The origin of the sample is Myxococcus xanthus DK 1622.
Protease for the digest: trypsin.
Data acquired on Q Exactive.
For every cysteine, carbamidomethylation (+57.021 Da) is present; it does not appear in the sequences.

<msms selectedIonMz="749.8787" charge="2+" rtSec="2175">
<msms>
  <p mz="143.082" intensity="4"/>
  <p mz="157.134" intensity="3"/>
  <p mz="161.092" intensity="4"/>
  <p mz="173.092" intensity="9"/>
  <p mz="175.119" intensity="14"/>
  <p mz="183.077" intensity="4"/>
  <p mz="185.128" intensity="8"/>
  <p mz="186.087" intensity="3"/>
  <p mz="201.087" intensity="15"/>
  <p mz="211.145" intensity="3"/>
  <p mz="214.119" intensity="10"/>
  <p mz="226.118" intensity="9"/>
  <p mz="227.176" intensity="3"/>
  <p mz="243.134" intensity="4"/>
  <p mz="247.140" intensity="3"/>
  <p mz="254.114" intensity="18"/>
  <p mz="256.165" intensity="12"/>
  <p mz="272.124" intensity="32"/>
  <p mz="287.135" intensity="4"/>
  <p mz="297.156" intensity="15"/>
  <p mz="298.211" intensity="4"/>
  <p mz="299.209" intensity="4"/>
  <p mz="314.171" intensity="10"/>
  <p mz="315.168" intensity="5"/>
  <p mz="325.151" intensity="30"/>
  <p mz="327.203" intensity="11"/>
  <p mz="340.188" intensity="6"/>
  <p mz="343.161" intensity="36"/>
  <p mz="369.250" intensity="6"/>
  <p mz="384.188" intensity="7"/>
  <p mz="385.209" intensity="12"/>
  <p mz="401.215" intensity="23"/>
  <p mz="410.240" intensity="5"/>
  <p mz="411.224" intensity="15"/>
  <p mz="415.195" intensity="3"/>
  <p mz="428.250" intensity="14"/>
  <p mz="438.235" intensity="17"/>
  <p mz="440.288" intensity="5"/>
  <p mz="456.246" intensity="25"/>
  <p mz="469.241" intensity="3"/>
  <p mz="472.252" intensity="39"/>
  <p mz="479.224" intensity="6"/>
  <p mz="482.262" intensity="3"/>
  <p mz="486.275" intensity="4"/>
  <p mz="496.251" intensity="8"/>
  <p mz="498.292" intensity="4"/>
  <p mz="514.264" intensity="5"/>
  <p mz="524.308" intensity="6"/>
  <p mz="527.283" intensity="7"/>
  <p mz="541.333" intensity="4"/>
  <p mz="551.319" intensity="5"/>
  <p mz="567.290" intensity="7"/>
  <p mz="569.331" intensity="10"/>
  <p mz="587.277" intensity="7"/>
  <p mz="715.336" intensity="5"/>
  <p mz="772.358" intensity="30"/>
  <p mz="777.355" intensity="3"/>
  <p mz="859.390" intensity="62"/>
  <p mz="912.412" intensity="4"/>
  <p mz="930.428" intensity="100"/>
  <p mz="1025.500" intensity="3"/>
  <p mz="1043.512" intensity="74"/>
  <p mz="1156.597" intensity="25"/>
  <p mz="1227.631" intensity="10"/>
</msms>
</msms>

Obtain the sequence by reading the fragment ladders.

With m/z 749.8787 and charge 2+, the precursor has a neutral mass of 1497.743 Da.

With water plus a proton (19.018) as the starting point, the y ladder from the C-terminus reads:
y1 175.119: +156.101 = R
y3 401.215: +226.096 = a gap that fits E + P (order open)
y4 472.252: +71.037 = A
y5 587.277: +115.025 = D
y6 715.336: +128.059 = Q
y7 772.358: +57.022 = G
y8 859.390: +87.032 = S
y9 930.428: +71.038 = A
y10 1043.512: +113.084 = L/I
y11 1156.597: +113.085 = L/I
y12 1227.631: +71.034 = A
Last y ion to MH+: 271.12 = a gap that fits D + R (order open)

Beginning at a proton (1.007), read the b ions from the N-terminus:
b2 201.087: +200.080 = a gap that fits A + E (order open)
b3 272.124: +71.037 = A
b4 343.161: +71.037 = A
b5 456.246: +113.085 = L/I
b6 569.331: +113.085 = L/I

Sequence with mass gaps: [gap 200.080]AALLASGQDA[gap 226.096]R. L = Leu or Ile.

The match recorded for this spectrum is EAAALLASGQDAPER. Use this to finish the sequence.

200.080 Da is EA, whose residues add up to 200.080.
226.096 Da is PE, whose residues add up to 226.095.
Peptide mass: 1497.742 Da (calculated).

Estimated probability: 0.99
Ion assignments:
930.428	y9
1043.512	y10
859.390	y8
472.252	y4
343.161	b4
272.124	b3
325.151	b4-H2O
772.358	y7
456.246	b5
1156.597	y11
401.215	y3
254.114	b3-H2O
438.235	b5-H2O
201.087	b2
175.119	y1
428.250	a5
256.165	internal AAL
327.203	internal AAAL
1227.631	y12
214.119	internal AAA
569.331	b6
173.092	a2
185.128	internal AL
384.188	y3-NH3
587.277	y5
369.250	internal AALL
315.168	a4
715.336	y6
551.319	b6-H2O
541.333	a6
287.135	y2-NH3
912.412	y9-H2O
143.082	internal AA
298.211	internal ALL
183.077	b2-H2O
157.134	internal AL-CO
186.087	internal GQ
227.176	internal LL
1025.500	y10-H2O